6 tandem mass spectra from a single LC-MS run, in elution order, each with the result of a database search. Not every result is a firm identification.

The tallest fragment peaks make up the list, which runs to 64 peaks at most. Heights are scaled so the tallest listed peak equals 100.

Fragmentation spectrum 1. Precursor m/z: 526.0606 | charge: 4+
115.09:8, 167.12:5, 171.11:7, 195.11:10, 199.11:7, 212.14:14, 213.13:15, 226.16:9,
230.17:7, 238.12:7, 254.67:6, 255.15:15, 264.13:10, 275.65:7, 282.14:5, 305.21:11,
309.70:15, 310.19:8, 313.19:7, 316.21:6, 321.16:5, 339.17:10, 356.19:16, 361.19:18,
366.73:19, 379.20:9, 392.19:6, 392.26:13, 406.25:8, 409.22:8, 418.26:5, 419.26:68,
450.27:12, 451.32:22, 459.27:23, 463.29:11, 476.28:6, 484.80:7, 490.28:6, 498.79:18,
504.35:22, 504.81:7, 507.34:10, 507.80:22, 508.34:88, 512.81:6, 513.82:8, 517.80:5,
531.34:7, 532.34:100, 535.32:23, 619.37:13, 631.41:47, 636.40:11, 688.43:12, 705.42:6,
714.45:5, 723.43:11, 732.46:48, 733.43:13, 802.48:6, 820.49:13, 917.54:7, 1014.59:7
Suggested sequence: [+304.2071]-NIVTPRTPPPSQGK[+304.2071] with an M+1 precursor
Confidence: probable
Ions assigned: 167.12 [PP-CO internal], 171.11 [TP-CO internal], 195.11 [PP internal], 199.11 [TP internal], 226.16 [y1²⁺], 254.67 [y2²⁺], 264.13 [PPS-H2O internal], 282.14 [PPS internal], 305.21 [tag ion], 310.19 [y3-NH3²⁺], 379.20 [PPPS internal], 419.26 [b1], 450.27 [y6-H2O²⁺], 451.32 [y1], 459.27 [y6²⁺], 484.80 [b6-NH3²⁺], 498.79 [y7-H2O²⁺], 504.35 [a2], 507.80 [y7²⁺], 508.34 [y2], 532.34 [b2], 535.32 [b7-NH3²⁺], 619.37 [y3-NH3], 631.41 [b3], 636.40 [y3], 705.42 [y4-H2O], 714.45 [b4-H2O], 723.43 [y4], 732.46 [b4], 802.48 [y5-H2O], 820.49 [y5], 917.54 [y6], 1014.59 [y7]

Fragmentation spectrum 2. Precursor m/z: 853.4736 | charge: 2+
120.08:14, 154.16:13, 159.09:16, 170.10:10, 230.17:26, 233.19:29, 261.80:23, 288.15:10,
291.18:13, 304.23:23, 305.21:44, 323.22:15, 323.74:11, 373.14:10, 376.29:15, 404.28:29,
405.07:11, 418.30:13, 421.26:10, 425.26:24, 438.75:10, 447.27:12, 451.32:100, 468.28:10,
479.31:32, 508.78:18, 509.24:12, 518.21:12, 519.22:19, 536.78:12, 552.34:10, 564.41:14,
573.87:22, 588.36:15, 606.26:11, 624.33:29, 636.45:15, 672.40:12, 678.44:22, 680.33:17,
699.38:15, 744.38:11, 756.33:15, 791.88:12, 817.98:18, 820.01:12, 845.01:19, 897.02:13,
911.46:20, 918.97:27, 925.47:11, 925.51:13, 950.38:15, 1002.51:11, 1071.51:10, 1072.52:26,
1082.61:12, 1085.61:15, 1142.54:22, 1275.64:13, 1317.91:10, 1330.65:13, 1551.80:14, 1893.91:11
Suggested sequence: [+304.2071]-FGDSAASMAIK[+304.2071]
Confidence: uncertain
Ions assigned: 120.08 [imm F], 305.21 [tag ion], 451.32 [y1], 564.41 [y2], 624.33 [b3], 1071.51 [b8], 1082.61 [y8], 1142.54 [b9]

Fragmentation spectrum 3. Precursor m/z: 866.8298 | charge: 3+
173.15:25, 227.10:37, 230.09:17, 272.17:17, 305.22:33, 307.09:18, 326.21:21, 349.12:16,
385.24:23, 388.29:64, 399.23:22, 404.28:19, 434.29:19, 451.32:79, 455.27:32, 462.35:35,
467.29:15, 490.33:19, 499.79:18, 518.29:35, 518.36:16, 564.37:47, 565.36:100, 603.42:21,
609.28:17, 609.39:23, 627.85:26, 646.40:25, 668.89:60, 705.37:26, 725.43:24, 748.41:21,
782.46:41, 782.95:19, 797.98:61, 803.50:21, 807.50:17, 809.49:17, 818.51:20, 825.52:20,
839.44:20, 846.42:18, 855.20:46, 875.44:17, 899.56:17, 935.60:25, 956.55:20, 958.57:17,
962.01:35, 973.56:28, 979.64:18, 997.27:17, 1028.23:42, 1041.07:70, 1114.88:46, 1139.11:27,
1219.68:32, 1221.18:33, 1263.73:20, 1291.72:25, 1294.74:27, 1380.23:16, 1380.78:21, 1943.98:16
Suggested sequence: [+304.2071]-Q[+0.9840]LK[+304.2071]PMEINPEMLNK[+304.2071]
Confidence: secure
Ions assigned: 434.29 [y1-NH3], 451.32 [y1], 490.33 [b3²⁺], 518.29 [y6²⁺], 565.36 [y2], 668.89 [b6²⁺], 725.43 [b7²⁺], 782.46 [b8²⁺], 809.49 [y4], 979.64 [b3]

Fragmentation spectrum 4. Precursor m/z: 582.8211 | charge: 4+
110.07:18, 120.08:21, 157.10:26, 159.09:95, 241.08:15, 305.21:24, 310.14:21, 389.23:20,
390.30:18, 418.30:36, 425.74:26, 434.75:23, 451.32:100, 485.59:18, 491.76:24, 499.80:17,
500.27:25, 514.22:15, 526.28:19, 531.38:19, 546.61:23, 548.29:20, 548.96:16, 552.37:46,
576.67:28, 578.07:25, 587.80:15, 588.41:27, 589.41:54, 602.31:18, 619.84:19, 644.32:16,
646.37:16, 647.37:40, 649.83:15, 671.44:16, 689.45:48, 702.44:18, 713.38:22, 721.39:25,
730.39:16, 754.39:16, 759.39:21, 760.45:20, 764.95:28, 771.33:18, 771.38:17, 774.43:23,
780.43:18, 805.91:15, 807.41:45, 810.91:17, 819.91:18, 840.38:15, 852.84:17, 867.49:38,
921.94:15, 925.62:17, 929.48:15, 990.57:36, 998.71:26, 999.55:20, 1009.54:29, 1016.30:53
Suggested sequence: [+304.2071]-LLGTPTEEQWPSMTK[+304.2071] with an M+2 precursor
Confidence: secure
Ions assigned: 159.09 [imm W], 305.21 [tag ion], 390.30 [a1], 418.30 [b1], 451.32 [y1], 531.38 [b2], 552.37 [y2], 578.07 [p-NH3⁴⁺], 588.41 [b3], 589.41 [b3 13C], 671.44 [b4-H2O], 689.45 [b4], 771.33 [PTEEQW internal], 867.49 [y5]

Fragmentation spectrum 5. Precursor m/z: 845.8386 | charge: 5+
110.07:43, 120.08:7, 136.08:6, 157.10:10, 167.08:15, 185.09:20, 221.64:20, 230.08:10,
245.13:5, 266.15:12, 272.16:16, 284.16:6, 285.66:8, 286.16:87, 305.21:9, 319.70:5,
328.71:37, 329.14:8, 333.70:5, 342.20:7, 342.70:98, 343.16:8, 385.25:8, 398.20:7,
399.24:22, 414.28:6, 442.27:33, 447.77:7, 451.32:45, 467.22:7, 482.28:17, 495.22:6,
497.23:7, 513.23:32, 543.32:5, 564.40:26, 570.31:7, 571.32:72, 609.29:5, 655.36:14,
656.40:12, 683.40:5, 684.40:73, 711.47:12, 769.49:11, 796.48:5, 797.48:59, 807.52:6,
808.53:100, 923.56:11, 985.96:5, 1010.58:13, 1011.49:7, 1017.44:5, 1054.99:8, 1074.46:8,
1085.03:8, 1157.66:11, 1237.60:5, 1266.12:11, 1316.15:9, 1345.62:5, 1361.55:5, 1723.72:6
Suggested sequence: [+304.2071]-HELLPSVNDITAVGPAHFYATNDHYFSDPFLK[+304.2071] with an M+1 precursor
Confidence: secure
Ions assigned: 110.07 [imm H], 120.08 [imm F], 136.08 [imm Y], 157.10 [VG internal], 167.08 [PS-H2O internal], 185.09 [PS internal], 221.64 [b1²⁺], 230.08 [ND internal], 245.13 [PF internal], 266.15 [PSV-H2O internal], 284.16 [PSV internal], 286.16 [b2²⁺], 305.21 [tag ion], 329.14 [VND internal], 333.70 [b3-H2O²⁺], 342.70 [b3²⁺], 343.16 [NDI internal], 385.25 [ITAV internal], 398.20 [PSVN internal], 399.24 [b4²⁺], 414.28 [a1], 442.27 [b1], 447.77 [b5²⁺], 451.32 [y1], 482.28 [b6-H2O²⁺], 513.23 [PSVND internal], 543.32 [a2], 564.40 [y2], 571.32 [b2], 655.36 [b9²⁺], 656.40 [a3], 684.40 [b3], 711.47 [y3], 769.49 [a4], 797.48 [b4], 808.53 [y4], 923.56 [y5], 1010.58 [y6], 1011.49 [y14²⁺], 1085.03 [y15²⁺], 1157.66 [y7], 1237.60 [y18²⁺], 1266.12 [y19²⁺]

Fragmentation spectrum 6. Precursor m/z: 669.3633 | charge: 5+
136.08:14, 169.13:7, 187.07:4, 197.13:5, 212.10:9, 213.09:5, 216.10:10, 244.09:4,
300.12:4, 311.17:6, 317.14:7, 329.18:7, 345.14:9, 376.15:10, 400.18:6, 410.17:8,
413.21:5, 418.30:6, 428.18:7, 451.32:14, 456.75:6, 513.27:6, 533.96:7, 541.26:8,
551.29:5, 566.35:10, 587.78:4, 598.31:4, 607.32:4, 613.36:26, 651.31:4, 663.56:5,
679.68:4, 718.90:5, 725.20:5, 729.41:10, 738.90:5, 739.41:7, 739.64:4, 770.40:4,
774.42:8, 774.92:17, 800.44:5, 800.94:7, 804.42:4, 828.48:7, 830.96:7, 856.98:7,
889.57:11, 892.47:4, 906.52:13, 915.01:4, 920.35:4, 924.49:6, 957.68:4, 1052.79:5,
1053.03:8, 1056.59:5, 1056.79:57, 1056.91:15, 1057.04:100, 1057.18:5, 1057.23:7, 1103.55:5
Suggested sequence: [+304.2071]-MDLEK[+304.2071]PNYIVPDYMPVVYDK[+304.2071] with an M+1 precursor
Confidence: secure
Ions assigned: 136.08 [imm Y], 451.32 [y1], 551.29 [b2], 566.35 [y2], 613.36 [b5²⁺], 718.90 [b7²⁺], 729.41 [y3], 800.44 [b8²⁺], 800.94 [b8²⁺ 13C], 828.48 [y4], 856.98 [b9²⁺], 906.52 [b10²⁺]

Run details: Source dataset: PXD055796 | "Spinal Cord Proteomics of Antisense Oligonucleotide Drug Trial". Sample: Homo sapiens. Conditions of this sample: run type: fraction series; material: spinal cord tissue; extract: high-pH reversed-phase peptide fraction; fraction: 05. Protease: trypsin. Acquisition details: instrument Orbitrap Astral, fragmentation HCD.